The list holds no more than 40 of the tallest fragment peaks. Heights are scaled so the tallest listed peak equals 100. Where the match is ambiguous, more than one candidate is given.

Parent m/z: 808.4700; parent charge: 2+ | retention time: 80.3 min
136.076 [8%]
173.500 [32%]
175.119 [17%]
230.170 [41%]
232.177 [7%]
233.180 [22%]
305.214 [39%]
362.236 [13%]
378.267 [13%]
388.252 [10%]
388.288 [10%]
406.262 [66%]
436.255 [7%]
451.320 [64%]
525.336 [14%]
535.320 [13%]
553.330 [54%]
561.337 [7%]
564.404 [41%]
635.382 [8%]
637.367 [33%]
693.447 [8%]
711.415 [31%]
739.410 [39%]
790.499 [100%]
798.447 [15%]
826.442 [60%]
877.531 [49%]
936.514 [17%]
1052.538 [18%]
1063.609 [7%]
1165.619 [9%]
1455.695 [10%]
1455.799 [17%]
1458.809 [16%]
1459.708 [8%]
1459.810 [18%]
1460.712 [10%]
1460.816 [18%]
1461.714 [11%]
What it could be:
1) [TMTpro]-TFWSPELK[TMTpro] - confident, 99%
Molecular formula: C65[13C]14H120N12[15N]4O19; Calculated monoisotopic mass: 1614.9267 Da; Share of listed intensity explained: 65%; Bonds covered: 7 of 7; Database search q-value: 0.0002; Observed mass: 1614.925 Da
Annotation: y(1) +K[TMTpro] at 451.320, y(2) +L at 564.404, y(3) +E at 693.447, y(4) +P at 790.499, y(5) +S at 877.531, y(6) +W at 1063.609, b(1) +[TMTpro]-T at 406.262, b(2) +F at 553.330, b(3) +W at 739.410, b(4) +S at 826.442, b(6) +PE at 1052.538, b(7) +L at 1165.619, b(2)-H2O at 535.320, a(1) at 378.267, a(2) at 525.336, a(3) at 711.415, a(4) at 798.447, cleaved tag at 305.214

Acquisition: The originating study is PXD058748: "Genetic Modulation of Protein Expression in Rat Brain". Species: Rattus norvegicus. Experimental condition: material: whole brain. Enzymatic digestion was performed using trypsin. Setup: Orbitrap Fusion, HCD.